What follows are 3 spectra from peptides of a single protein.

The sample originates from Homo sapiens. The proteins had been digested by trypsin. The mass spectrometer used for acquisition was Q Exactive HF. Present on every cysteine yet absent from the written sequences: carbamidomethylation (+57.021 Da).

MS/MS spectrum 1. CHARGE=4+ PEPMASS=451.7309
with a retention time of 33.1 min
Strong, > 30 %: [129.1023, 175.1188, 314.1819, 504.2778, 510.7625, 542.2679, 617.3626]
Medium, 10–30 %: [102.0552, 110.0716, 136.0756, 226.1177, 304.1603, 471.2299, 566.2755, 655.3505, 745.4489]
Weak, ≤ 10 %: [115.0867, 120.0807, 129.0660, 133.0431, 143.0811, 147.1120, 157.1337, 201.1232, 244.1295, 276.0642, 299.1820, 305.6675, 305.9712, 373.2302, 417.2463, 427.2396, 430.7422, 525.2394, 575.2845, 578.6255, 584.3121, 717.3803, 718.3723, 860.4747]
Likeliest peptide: AARQDLECDKISLER
Confidence: 99%
Matched peaks:
y1	175.1188
y2	304.1603
y3	417.2463
y4	504.2778
y5	617.3626
y6	745.4489
y6(2+)	373.2302
y7	860.4747
y7(2+)	430.7422
y8(2+)	510.7625
y9(2+)	575.2845
b2	143.0811
b3	299.1820
b4	427.2396
b5	542.2679
b6	655.3505
y4-NH3(2+)	244.1295
y9-H2O(2+)	566.2755
b5-NH3	525.2394
a2	115.0867
int. IS	201.1232
int. CD	276.0642
int. ARQD	471.2299
immonium E	102.0552
immonium C(cam)	133.0431

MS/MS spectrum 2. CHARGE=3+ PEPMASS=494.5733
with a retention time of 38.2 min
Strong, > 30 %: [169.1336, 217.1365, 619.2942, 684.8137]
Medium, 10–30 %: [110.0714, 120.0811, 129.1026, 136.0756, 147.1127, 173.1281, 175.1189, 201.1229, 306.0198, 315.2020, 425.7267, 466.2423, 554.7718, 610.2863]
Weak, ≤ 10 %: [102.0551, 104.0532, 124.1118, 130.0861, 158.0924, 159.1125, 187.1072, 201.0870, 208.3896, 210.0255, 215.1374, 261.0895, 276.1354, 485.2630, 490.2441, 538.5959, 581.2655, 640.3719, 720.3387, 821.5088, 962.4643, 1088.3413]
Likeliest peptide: LMEEELRDYQR
Confidence: 99%
Matched peaks:
y1	175.1189
y3	466.2423
y4	581.2655
y6(2+)	425.7267
y7(2+)	490.2441
y8(2+)	554.7718
y9(2+)	619.2942
y10(2+)	684.8137
y1-NH3	158.0924
y5-NH3	720.3387
y7-NH3	962.4643
y9-H2O(2+)	610.2863
a2	217.1365
int. ME	261.0895
immonium E	102.0551
immonium M	104.0532
immonium Y	136.0756

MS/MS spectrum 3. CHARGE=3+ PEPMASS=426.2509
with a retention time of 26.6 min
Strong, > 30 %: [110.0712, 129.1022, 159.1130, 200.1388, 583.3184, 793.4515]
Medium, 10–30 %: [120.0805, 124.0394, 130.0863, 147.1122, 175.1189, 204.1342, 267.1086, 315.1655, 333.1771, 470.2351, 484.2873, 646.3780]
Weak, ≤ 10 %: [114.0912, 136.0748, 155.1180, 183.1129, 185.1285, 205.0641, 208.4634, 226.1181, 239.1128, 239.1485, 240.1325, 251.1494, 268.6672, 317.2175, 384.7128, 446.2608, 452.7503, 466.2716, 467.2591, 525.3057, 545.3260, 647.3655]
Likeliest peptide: NLKQPLLHEGK
Confidence: 99%
Matched peaks:
y1	147.1122
y2	204.1342
y3	333.1771
y4	470.2351
y5	583.3184
y7	793.4515
y9(2+)	525.3057
b4	484.2873
y1-H2O	129.1022
y1-NH3	130.0863
y3-H2O	315.1655
y8-NH3(2+)	452.7503
b4-H2O	466.2716
b4-NH3	467.2591
a2	200.1388
int. QP	226.1181
int. HE-CO	239.1128
int. LH	251.1494
int. HE	267.1086
immonium H	110.0712

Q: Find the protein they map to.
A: Cingulin-like protein 1 (CGNL1, Q0VF96).

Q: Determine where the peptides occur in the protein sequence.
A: NLKQPLLHEGK (116-126), LMEEELRDYQR (1016-1026), AARQDLECDKISLER (1110-1124).

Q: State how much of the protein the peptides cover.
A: The peptides include 37 of the 1302 residues of the protein (3%).